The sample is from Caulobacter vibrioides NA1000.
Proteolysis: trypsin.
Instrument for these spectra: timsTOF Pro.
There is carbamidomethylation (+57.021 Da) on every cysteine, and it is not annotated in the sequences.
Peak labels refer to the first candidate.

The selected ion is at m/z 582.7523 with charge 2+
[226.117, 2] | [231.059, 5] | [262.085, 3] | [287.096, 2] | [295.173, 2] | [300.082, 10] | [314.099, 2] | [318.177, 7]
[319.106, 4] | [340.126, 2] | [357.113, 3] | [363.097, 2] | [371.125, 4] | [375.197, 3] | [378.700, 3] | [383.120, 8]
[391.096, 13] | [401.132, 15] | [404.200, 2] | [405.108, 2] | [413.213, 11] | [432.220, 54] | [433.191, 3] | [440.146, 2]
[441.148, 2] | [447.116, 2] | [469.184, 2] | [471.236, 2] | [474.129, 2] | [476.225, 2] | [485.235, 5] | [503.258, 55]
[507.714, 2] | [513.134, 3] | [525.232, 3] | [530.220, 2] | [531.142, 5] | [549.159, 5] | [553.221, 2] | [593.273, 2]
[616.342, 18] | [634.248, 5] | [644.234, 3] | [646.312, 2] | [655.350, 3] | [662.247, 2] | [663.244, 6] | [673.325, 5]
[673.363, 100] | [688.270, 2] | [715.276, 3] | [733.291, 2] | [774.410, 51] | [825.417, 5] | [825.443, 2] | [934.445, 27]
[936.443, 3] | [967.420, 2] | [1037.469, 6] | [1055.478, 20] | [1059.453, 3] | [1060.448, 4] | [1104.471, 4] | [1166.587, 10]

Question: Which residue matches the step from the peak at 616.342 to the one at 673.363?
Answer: The observed gap, 57.021, agrees with the residue mass of glycine (G), 57.021.

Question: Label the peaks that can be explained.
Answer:
y3+ +GNK 318.18
y4+ +G 375.20
y5+ +G 432.22
y6+ +A 503.26
y7+ +L 616.34
y8+ +G 673.36
y9+ +T 774.41
y10+ +C 934.45
y11++ +D 525.23
b2+ +DD 231.06
b3+ +C 391.10
b5+ +TG 549.16
b6+ +L 662.25
b7+ +A 733.29
y9-H2O++ 378.70
b4-H2O+ 474.13
b5-H2O+ 531.14
b6-H2O+ 644.23
b7-H2O+ 715.28
a3+ 363.10
a6+ 634.25
int(CT) 262.09
int(CTG) 319.11

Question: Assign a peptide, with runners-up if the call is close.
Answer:
* DDCTGLAGGGNK 0.99